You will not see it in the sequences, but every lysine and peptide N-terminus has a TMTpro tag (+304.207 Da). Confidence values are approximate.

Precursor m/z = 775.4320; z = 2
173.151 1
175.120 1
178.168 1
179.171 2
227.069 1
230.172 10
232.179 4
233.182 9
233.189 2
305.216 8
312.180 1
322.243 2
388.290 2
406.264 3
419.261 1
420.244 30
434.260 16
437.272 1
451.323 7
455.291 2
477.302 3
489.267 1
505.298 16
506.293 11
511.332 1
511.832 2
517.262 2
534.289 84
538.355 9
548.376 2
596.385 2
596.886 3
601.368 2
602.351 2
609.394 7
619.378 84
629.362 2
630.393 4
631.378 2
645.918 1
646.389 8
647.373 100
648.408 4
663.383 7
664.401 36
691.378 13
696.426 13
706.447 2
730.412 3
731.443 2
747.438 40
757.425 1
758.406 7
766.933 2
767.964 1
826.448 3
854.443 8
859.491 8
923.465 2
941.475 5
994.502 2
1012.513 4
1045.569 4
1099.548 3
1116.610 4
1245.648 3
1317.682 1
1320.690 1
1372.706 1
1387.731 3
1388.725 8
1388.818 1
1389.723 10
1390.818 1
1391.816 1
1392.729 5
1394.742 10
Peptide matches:
* EAWYSASK (99%)
Mods: only the fixed ones | Molecular formula: C59[13C]14H110N12[15N]4O20 | Mass error: +3.9 ppm | Explained intensity: 22% | Bonds covered: 7 of 7 | Organism: Mus musculus | Measured neutral mass: 1548.849 Da | Order taken from the database: none
Marked peaks: y1 at 451.323, y2 at 538.355, y3 at 609.394, y4 at 696.426, y5 at 859.491, y6 at 1045.569, y7 at 1116.610, b1 at 434.260, b2 at 505.298, b3 at 691.378, b4 at 854.443, b5 at 941.475, b6 at 1012.513, b7 at 1099.548, b5-H2O at 923.465, b6-H2O at 994.502, a1 at 406.264, a2 at 477.302, a3 at 663.383, a4 at 826.448, whole tag at 305.216

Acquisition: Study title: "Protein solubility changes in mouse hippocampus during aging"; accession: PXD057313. The sample derives from Mus musculus. The sample: run type: fraction series; material: hippocampus; fraction: 6. The proteins had been digested by trypsin. The spectra come from Orbitrap Exploris 480, and fragmentation was by HCD.